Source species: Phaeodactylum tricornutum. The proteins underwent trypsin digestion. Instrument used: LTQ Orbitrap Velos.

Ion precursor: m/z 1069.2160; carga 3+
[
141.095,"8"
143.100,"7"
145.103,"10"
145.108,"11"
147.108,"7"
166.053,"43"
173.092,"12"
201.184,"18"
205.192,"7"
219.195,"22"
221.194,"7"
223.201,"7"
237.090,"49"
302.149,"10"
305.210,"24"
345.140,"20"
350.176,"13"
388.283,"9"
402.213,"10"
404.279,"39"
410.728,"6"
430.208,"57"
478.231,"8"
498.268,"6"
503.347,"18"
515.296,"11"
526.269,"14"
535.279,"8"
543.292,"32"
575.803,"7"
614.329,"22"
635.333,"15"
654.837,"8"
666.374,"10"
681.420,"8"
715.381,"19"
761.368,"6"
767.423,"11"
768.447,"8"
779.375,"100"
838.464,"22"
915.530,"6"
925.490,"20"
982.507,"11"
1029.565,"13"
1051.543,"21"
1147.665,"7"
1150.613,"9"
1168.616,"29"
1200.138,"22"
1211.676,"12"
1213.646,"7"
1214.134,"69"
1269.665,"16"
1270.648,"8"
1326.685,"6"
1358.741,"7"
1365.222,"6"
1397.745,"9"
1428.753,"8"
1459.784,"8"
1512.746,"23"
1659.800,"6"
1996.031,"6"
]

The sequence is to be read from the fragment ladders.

The precursor is at m/z 1069.2160, its charge is 3+, and its neutral mass is 3204.626 Da.

y series read C-terminus first; origin at water plus a proton (19.018):
y1 166.053: +147.035 = M(+15.99)
y2 237.090: +71.037 = A
y3 350.176: +113.086 = L/I
y4 478.231: +128.055 = Q
y? 779.375: +301.144 = a gap, left open
y? 1211.676: +432.301 = K(+304.21)
y? 1358.741: +147.065 = F
y? 1459.784: +101.043 = T
From the last y ion to the intact peptide (MH+): 1745.85 = a gap, left open

b series (read from the N-terminus; start 1.007, a proton):
b1 404.279: +403.272 = V with the terminal +304.21
b2 503.347: +99.068 = V
b3 666.374: +163.027 = M(+31.99)
b4 767.423: +101.049 = T
b5 838.464: +71.041 = A
b6 925.490: +87.026 = S
b7 982.507: +57.017 = G
b9 1168.616: +186.109 = maybe S + V; order not shown
b10 1269.665: +101.049 = T
b11 1326.685: +57.020 = G
b? 1512.746: +186.061 = maybe W, or A + D, or E + G; order not shown
b? 1659.800: +147.054 = F

Between the cleavages of b 1659.800 and y 1459.784, by the precursor mass: 87.06 = S

Partial sequence: [+304.2054]-VVM[+31.9898]TASG<186.109>TG<186.061>FSTFK[+304.2054]<301.144>QLAM[+15.9949]. Leu and Ile weigh the same, so both are written L.

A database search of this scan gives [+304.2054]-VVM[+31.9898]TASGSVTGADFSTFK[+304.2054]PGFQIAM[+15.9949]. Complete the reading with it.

186.109 = SV (calculated 186.100)
186.061 = AD (calculated 186.064)
301.144 = PGF (calculated 301.143)
Peptide mass: 3204.630 Da (calculated).

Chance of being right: 90%
Fragment annotation: y1 (166.053); y2 (237.090); y3 (350.176); y4 (478.231); y7 (779.375); y8 (1211.676); y9 (1358.741); y10 (1459.784); y22 2+ (1270.648); b1 (404.279); b2 (503.347); b3 (666.374); b4 (767.423); b5 (838.464); b6 (925.490); b7 (982.507); b9 (1168.616); b10 (1269.665); b11 (1326.685); b13 (1512.746); b14 (1659.800); b18 2+ (1214.134); b22 2+ (1428.753); y2-CH4SO (173.092); b8-H2O (1051.543); b9-H2O (1150.613); int(PGF) (302.149); int(TGAD) (345.140); int(PGFQ) (430.208); int(PGFQI) (543.292); int(PGFQIA) (614.329); int(TFK[+304.2054]) (681.420); intact tag (305.210)